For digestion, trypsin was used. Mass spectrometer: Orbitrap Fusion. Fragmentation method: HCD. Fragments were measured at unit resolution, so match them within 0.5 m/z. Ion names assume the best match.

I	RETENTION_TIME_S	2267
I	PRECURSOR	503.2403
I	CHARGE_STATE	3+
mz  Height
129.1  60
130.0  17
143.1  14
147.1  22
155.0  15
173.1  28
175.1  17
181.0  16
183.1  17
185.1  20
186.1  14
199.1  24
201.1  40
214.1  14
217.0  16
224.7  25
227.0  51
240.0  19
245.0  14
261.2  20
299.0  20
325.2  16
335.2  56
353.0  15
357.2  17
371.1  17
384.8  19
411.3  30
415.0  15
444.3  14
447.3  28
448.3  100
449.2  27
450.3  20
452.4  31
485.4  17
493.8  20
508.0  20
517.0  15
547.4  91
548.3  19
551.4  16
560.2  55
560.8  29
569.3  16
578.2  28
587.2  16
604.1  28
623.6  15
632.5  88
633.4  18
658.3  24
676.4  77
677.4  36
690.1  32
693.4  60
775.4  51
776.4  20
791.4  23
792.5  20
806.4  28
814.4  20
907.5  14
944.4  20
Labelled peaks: 175.1 y(1) +R, 335.2 y(2) +C(cam), 448.3 y(3) +L, 224.7 y(3)++, 547.4 y(4) +V, 676.4 y(5) +E, 775.4 y(6) +V, 452.4 y(7)++ +K, 517.0 y(8)++ +E, 560.2 y(9)++ +S, 604.1 y(10)++ +S, 632.5 y(11)++ +G, 690.1 y(12)++ +D, 814.4 b(8)-H2O, 587.2 b(6)-H2O or b(11)++, 449.2 y(3) 13C, 548.3 y(4) 13C, 677.4 y(5) 13C, 776.4 y(6) 13C
Candidate: EDGSSEKVEVLC(cam)R (99%)
PTMs: carbamidomethylation on C12; Formula: C60H102N18O25S; Calculated mass: 1506.6984 Da; Error: +0.4 ppm; Precursor neutral mass: 1506.699 Da